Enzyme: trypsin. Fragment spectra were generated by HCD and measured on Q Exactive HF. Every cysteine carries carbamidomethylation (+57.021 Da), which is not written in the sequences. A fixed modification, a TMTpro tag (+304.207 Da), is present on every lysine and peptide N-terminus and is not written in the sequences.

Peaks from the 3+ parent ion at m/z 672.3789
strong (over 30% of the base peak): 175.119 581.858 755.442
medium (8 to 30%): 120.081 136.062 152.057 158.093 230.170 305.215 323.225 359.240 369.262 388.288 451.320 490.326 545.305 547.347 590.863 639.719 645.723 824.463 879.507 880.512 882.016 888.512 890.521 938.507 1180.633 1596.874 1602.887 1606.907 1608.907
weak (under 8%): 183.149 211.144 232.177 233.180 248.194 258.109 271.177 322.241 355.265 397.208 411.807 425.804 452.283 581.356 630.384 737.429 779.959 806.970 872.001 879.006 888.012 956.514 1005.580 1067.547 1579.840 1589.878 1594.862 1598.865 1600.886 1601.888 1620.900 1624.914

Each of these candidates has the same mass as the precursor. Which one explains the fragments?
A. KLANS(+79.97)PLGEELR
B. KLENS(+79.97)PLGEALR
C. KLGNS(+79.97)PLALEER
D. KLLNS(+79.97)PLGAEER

Answer: B

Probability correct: 99%
Fragment ions: 175.119 y1 +R; 359.240 y3 +AL; 545.305 y5 +GE; 755.442 y7 +PL; 369.262 b1^2 +K; 425.804 b2^2 +L; 490.326 b3^2 +E; 547.347 b4^2 +N; 158.093 y1-17; 271.177 y2-17; 737.429 y7-18; 824.463 y8-98; 938.507 y9-98; 1067.547 y10-98; 1180.633 y11-98; 581.858 b5-98^2; 630.384 b6-98^2; 779.959 b9-98^2; 639.719 parent-98^3; 183.149 int PL-28; 211.144 int PL; 258.109 int GEA; 397.208 int PLGE; 305.215 tag ion